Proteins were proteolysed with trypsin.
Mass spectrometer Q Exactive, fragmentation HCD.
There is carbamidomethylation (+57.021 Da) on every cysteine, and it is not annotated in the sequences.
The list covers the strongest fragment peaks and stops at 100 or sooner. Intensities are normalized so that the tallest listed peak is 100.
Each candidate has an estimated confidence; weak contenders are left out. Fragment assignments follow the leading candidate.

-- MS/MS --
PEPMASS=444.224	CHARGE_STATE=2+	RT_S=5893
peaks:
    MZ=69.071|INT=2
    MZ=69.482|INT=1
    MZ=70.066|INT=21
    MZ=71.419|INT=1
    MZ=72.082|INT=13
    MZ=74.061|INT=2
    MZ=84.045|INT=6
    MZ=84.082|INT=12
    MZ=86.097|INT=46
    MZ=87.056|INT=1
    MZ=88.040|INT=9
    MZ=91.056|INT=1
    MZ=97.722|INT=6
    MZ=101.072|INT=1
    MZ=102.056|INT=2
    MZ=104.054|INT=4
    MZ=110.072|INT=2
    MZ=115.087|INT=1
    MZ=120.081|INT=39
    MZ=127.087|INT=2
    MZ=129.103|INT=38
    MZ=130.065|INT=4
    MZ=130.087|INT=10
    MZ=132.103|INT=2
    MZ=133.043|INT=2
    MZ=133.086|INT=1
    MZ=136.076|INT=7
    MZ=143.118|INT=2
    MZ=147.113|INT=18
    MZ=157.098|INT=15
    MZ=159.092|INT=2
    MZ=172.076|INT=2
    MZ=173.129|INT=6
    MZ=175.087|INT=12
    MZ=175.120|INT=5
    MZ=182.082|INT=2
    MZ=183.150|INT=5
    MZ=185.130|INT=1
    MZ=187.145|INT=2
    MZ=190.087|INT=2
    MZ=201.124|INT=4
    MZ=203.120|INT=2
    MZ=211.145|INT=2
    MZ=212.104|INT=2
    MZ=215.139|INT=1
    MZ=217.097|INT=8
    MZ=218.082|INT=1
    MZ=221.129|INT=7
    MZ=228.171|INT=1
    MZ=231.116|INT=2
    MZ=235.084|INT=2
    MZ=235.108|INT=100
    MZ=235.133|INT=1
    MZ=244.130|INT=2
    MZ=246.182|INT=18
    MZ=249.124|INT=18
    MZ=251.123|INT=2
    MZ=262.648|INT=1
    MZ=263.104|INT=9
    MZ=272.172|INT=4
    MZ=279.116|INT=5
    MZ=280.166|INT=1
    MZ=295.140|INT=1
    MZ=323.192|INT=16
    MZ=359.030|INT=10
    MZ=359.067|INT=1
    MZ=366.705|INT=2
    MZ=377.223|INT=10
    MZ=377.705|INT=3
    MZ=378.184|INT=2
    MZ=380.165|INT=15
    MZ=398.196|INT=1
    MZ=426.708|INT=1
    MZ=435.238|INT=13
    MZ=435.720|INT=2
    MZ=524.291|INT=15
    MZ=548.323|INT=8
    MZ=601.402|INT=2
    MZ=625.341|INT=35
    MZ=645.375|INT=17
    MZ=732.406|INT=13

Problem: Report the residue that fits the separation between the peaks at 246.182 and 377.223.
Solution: Between the peaks lies a gap of 131.041, matching methionine (M), for which the residue mass is 131.040.

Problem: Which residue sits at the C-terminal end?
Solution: It is lysine (K).

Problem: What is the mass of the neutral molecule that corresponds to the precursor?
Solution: The value is 886.433 Da, the product of (m/z − 1.00728) and 2.

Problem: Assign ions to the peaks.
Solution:
147.113	y1 +K
246.182	y2 +V
377.223	y3 +M
524.291	y4 +F
262.648	y4++
625.341	y5 +T
263.104	b2 +DF
129.103	y1-H2O
130.087	y1-NH3
228.171	y2-H2O
377.705	y6-H2O++
88.040	a1
235.108	a2
203.120	int(MV-CO)
221.129	int(FT-CO)
231.116	int(MV)
249.124	int(FT)
251.123	int(FM-CO)
279.116	int(FM)
378.184	int(FMV)
380.165	int(TFM)
72.082	Imm-V
74.061	Imm-T
84.082	Imm-K-NH3
104.054	Imm-M
120.081	Imm-F

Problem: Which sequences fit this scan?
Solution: DFTFMVK [98%]